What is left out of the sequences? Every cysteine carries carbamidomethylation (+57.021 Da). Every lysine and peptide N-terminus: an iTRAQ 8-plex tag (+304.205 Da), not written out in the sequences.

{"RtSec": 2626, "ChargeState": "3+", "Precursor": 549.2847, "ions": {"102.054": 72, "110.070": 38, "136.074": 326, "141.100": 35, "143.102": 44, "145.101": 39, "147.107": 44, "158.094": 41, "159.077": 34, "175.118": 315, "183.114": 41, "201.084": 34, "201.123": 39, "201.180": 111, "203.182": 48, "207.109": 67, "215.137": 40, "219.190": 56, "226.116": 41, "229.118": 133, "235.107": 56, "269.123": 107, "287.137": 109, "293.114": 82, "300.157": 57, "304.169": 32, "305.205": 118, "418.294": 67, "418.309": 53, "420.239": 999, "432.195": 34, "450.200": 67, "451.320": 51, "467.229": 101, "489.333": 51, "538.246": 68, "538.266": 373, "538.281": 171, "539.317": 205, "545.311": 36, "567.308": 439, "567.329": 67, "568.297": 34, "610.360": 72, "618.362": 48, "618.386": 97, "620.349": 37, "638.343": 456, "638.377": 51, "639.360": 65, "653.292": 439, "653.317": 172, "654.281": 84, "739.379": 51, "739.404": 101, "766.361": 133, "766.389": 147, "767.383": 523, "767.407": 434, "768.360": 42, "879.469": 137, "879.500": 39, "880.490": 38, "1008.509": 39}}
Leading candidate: DFAEILDAYER (almost certain, 99%)
Share of listed intensity explained: 64%
Measured neutral mass: 1644.832 Da
Stretches of unproven order: Y9-E10
Interpreted peaks:
| m/z | ion |
|---|---|
| 420.239 | b1 |
| 767.383 | b4 |
| 638.343 | b3 |
| 567.308 | b2 |
| 653.292 | y5 |
| 538.266 | y4 |
| 136.074 | immonium Y |
| 175.118 | y1 |
| 539.317 | a2 |
| 879.469 | y7 |
| 229.118 | internal LD |
| 766.361 | y6 |
| 287.137 | y2-NH3 |
| 467.229 | y3 |
| 293.114 | internal YE |
| 102.054 | immonium E |
| 610.360 | a3 |
| 450.200 | y3-NH3 |
| 300.157 | internal LDA |
| 235.107 | internal AY |
| 158.094 | y1-NH3 |
| 201.123 | internal LD-CO |
| 1008.509 | y8 |

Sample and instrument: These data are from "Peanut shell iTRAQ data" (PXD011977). The sample was obtained from Arachis hypogaea. Conditions of this sample: run type: fraction series; material: shell; extract: high-pH reversed-phase peptide fraction; itraq channels: mixed treatment conditions. Proteolytic enzyme: trypsin. For these measurements the instrument was TripleTOF 5600.